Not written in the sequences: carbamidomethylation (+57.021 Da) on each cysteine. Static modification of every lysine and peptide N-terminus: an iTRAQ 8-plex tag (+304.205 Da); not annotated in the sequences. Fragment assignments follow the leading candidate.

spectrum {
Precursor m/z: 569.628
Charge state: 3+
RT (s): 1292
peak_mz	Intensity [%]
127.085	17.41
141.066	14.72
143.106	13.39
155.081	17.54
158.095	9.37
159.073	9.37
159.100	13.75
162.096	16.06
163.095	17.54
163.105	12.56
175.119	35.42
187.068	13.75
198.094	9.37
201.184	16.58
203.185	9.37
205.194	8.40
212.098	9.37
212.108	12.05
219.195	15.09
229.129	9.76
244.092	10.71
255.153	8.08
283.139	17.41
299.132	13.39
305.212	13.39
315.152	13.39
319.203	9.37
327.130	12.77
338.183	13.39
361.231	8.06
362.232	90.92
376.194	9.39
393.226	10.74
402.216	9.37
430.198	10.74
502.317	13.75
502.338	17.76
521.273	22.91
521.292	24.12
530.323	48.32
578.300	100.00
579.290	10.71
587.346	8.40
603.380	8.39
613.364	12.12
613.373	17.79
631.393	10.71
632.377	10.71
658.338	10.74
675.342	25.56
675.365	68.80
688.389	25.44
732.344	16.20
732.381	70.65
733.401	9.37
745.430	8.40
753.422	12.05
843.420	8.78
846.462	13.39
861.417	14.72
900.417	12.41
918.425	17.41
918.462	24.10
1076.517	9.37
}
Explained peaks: 175.119 [y(1) +R]; 393.226 [y(3) +FA]; 521.292 [y(5) +GA]; 578.300 [y(6) +G]; 675.365 [y(7) +P]; 338.183 [y(7) 2+]; 732.381 [y(8) +G]; 861.417 [y(9) +E]; 918.425 [y(10) +G]; 1076.517 [y(12) +GT]; 362.232 [b(1) +G]; 530.323 [b(3) +PA]; 688.389 [b(5) +TG]; 846.462 [b(7) +TG]; 158.095 [y(1)-NH3]; 229.129 [y(2)-NH3]; 376.194 [y(3)-NH3]; 658.338 [y(7)-NH3]; 843.420 [y(9)-H2O]; 900.417 [y(10)-H2O]; 613.364 [b(4)-H2O]; 502.338 [a(3)]; 127.085 [internal-GP-CO]; 155.081 [internal-GP]; 244.092 [internal-GEG]; 283.139 [internal-PGGA]; 305.212 [whole tag]
Suggested sequence: GPATGTGEGPGGAFAR (99%)
Explained intensity: 60%
Bond coverage: 12 of 15
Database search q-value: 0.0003
Protein match: WASH complex subunit 1 (WASHC1, A0ABI7Z118)
Protein positions: 469-484
Taxon: Felis catus

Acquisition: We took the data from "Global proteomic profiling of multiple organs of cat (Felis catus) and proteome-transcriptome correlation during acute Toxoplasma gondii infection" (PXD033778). The sample under study is from Felis catus. Sample details: time: 7 days post-infection. Digestion enzyme: trypsin. The instrument was TripleTOF 5600.